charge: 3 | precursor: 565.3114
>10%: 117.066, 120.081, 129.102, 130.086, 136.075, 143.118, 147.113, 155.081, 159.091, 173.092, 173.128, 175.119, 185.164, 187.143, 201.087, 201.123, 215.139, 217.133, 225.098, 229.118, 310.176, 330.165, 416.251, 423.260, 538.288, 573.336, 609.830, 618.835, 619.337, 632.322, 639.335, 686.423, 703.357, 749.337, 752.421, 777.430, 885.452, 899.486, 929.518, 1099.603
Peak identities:
- 147.113: y1
- 310.176: y2
- 423.260: y3
- 538.288: y4
- 639.335: y5
- 752.421: y6
- 899.486: y7
- 1099.603: y9
- 618.835: y10(2+)
- 129.102: y1-H2O
- 130.086: y1-NH3
- 609.830: y10-H2O(2+)
- 777.430: b7-H2O
- 117.066: a1
- 173.128: int SL-CO
- 187.143: int TL-CO
- 201.123: int SL
- 215.139: int TL
- 225.098: int HS
- 229.118: int DL
- 330.165: int LTD
- 120.081: Imm-F
- 136.075: Imm-Y
- 619.337: y10(2+) 13C
Putative peptide: [Carbamidomethyl]-STLVHSLFLTDLYK (70%) or another sequence or form (30%)
Precursor neutral mass: 1692.912 Da

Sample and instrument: Species: Mus musculus. Conditions of this sample: genotype: wild type. Cleavage enzyme: trypsin. MS2 spectra: HCD, acquired on Q Exactive Plus.